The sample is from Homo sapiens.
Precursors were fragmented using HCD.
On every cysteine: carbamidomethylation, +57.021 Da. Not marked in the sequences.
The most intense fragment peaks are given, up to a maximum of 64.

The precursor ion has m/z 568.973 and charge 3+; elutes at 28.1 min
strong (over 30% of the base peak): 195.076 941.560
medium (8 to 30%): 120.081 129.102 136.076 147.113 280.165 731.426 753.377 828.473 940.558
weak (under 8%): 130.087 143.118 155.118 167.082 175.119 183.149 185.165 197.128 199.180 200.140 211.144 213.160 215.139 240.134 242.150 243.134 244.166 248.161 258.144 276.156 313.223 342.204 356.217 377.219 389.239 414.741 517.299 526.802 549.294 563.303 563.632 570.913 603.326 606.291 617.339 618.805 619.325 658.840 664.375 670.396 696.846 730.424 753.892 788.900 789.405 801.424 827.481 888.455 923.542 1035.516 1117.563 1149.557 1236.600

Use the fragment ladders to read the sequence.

Precursor m/z 568.973, charge 3+, neutral mass 1703.897 Da.

y series, C-terminal residue first, counted from water plus a proton (19.018):
y1 147.113: +128.095 = K
y2 276.156: +129.043 = E
y3 389.239: +113.083 = L/I
y4 517.299: +128.060 = Q
y5 664.375: +147.076 = F
y6 801.424: +137.049 = H
y7 888.455: +87.031 = S
y8 1035.516: +147.061 = F
y9 1149.557: +114.041 = N
y10 1236.600: +87.043 = S
Subtracting the last y ion from MH+: 468.30 = a stretch of undetermined residues

b ions read from the N-terminal end; the starting point is a proton (1.007):
b2 200.140: +199.133 = tentatively A + K, order unknown
b3 313.223: +113.083 = L/I
b? 670.396: +357.173 = a stretch of undetermined residues

b 313.223 plus y 1236.600 differs from the neutral mass plus two protons by 156.09 = tentatively R, or G + V, order unknown

Result: (199.133 Da)L(156.09 Da)SNFSHFQLEK, incomplete where a mass is shown. L stands for leucine or isoleucine, which have the same mass.

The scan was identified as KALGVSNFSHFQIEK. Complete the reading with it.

KA accounts for the 199.133 gap (calc. 199.132).
GV accounts for the 156.09 gap (calc. 156.090).
Its calculated mass is 1703.900 Da, and the precursor gives 1703.897.

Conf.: very strong, 99%
Ions assigned: 147.113 = y1 | 276.156 = y2 | 389.239 = y3 | 517.299 = y4 | 664.375 = y5 | 801.424 = y6 | 888.455 = y7 | 1035.516 = y8 | 1149.557 = y9 | 1236.600 = y10 | 618.805 = y10²⁺ | 696.846 = y12²⁺ | 788.900 = y14²⁺ | 200.140 = b2 | 313.223 = b3 | 670.396 = b7 | 658.840 = b12²⁺ | 129.102 = y1-H2O | 130.087 = y1-NH3 | 258.144 = y2-H2O | 563.303 = p-NH3³⁺ | 120.081 = imm(F) | 563.632 = p-NH3³⁺ isotope